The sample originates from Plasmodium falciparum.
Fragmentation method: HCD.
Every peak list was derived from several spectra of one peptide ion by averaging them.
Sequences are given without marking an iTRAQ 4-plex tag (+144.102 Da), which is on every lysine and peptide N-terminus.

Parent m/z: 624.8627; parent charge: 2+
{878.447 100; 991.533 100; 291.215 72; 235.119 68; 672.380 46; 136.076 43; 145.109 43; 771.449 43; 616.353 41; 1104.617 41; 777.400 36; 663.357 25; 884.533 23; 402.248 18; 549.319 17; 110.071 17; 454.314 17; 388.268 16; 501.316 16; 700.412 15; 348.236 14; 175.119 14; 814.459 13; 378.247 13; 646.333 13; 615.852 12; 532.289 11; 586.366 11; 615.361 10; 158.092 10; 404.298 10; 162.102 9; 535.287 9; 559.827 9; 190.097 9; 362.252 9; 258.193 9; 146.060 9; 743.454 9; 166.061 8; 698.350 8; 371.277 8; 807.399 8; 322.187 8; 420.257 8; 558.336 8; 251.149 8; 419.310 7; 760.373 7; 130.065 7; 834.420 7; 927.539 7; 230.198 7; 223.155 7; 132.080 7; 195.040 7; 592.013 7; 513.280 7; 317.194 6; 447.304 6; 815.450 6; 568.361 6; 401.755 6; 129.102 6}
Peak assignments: y7 (878.447); y8 (991.533); tag ion (145.109); precursor-NH3(2+) (616.353); y6 (777.400); y5 (663.357); y4 (549.319); b3-H2O (454.314); b5 (700.412); y1 (175.119); b6 (814.459); y5-NH3 (646.333); precursor-H2O(2+) (615.852); y4-NH3 (532.289); b4 (586.366); y1-NH3 (158.092); b1 (258.193); b2 (371.277); y2 (322.187); y6-NH3 (760.373); b7 (927.539); a1 (230.198); b6+i (815.450); b4-H2O (568.361)
Peptide candidates:
1) IITNNNLFR	confident, 99%
Matched intensity: 46% | Bond coverage: 8 of 8 | Order taken from the database: none